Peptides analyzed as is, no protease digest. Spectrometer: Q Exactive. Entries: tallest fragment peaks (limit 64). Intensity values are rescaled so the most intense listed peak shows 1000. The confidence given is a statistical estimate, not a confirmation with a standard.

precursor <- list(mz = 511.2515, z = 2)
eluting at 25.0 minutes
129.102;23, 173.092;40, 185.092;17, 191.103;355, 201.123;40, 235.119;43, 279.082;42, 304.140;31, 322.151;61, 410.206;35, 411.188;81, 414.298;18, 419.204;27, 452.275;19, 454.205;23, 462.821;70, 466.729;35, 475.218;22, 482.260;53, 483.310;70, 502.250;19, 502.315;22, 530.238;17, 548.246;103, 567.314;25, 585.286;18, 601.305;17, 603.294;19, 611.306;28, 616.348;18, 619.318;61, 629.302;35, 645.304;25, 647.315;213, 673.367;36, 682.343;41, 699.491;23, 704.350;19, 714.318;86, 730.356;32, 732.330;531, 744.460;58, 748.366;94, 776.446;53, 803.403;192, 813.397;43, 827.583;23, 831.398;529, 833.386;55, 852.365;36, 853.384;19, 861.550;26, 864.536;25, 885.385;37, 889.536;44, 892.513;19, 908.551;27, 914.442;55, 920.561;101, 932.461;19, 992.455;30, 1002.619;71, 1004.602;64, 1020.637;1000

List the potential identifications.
{"SPHPPSEVTA": "high, 99%"}

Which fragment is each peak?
[(732.33, "b7"), (831.40, "b8"), (191.10, "y2"), (803.40, "a8"), (714.32, "b7-18"), (411.19, "int. PPSE"), (322.15, "b3"), (914.44, "b9-18"), (813.40, "b8-18"), (682.34, "y7-18"), (173.09, "y2-18"), (466.73, "b9^2"), (410.21, "y8-18^2"), (304.14, "b3-18"), (611.31, "int. PPSEVT"), (419.20, "b4"), (502.25, "precursor-18^2"), (603.29, "b6"), (185.09, "b2")]

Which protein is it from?
E3 ubiquitin-protein ligase makorin-2 (MKRN2, Q9H000), residues 80 to 89.

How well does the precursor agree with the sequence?
A theoretical m/z of 511.2511 puts the error at +0.8 ppm.